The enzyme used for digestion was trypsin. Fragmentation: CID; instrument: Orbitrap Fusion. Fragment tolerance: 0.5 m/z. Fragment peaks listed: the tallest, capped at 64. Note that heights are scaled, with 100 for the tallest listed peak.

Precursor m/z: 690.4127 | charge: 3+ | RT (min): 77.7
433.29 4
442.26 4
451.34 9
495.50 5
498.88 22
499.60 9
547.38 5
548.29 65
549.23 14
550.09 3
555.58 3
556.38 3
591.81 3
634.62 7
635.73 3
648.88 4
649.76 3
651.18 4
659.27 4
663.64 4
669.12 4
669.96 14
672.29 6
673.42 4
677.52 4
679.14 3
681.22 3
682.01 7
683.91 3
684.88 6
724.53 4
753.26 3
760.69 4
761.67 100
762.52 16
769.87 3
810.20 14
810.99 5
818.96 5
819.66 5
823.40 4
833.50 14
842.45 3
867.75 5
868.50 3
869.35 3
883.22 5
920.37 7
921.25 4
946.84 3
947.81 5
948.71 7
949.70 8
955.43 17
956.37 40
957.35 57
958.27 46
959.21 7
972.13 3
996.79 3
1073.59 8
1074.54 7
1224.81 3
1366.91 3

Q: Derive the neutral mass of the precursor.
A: The calculation (m/z − 1.00728) × 3 returns 2068.216 Da.

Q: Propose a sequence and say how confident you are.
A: [TMTpro]-QDPQNADLK[TMTpro]K[TMTpro] (confidence 99%)

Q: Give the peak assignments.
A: y8(2+) 761.67 | b2 548.29 | y3(2+) 498.88 | b2 iso1 549.23 | b9(2+) or y9-H2O(2+) 810.20 | y1 451.34 | b7 1073.59 | b7 iso1 1074.54 | y9(2+) 818.96 | y6(2+) 648.88 | y3 996.79

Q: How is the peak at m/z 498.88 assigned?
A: m/z 498.88 is due to y3(2+), that is, the last 3 residues (LKK), charge 2+.

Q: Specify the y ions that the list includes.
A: y1, y3, y6, y8 and y9.

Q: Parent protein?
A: PHD finger protein 21A (PHF21A, Q96BD5), residues 26 to 35.

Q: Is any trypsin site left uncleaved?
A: 1 altogether: after K9.